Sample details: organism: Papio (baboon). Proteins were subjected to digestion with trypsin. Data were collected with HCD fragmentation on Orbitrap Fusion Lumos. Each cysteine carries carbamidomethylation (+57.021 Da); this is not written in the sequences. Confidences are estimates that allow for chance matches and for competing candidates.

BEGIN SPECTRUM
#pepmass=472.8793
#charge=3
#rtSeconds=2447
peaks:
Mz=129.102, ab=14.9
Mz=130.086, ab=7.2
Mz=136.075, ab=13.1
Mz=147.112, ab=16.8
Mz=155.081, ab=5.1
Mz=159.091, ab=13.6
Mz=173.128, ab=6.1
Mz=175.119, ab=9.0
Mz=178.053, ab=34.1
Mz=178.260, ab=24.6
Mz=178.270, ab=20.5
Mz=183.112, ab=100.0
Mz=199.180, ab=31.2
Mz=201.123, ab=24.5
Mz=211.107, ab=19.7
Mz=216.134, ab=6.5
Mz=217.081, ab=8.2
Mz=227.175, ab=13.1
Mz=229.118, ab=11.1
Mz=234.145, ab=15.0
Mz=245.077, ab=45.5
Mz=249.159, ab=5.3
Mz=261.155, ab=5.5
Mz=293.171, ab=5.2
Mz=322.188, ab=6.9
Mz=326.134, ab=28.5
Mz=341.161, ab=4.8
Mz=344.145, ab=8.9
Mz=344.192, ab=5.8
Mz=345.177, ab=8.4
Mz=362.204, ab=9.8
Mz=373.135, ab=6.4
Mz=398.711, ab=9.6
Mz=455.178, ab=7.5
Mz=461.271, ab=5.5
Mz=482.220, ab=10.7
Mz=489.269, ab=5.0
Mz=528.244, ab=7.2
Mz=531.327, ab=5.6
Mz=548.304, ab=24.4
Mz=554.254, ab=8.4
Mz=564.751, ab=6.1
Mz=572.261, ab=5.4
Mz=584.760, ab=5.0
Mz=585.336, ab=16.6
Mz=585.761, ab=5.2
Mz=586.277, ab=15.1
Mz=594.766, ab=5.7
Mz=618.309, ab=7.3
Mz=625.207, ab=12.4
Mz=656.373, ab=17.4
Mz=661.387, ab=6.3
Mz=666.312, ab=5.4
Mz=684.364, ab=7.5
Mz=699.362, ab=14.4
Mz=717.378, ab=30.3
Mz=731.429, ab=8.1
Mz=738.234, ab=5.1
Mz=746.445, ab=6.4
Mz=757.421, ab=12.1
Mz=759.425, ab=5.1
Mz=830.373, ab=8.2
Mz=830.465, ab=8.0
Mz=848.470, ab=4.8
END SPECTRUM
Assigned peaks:
  129.102 y1-H2O
  130.086 y1-NH3
  147.112 y1
  201.123 a2
  211.107 b2-H2O
  216.134 y2-H2O
  229.118 b2
  234.145 y2
  326.134 b3-H2O
  344.145 b3
  344.192 y3-H2O
  345.177 y3-NH3
  362.204 y3
  461.271 y4
  528.244 y9-H2O^2
  548.304 y5
  585.761 y10-H2O^2
  594.766 y10^2
  625.207 b5
  661.387 y6
  738.234 b6-H2O
Putative IDs:
  EVDEQMLSVQSK + an aluminium ion in place of three protons (+23.958 Da) (site open) (confidence 90%)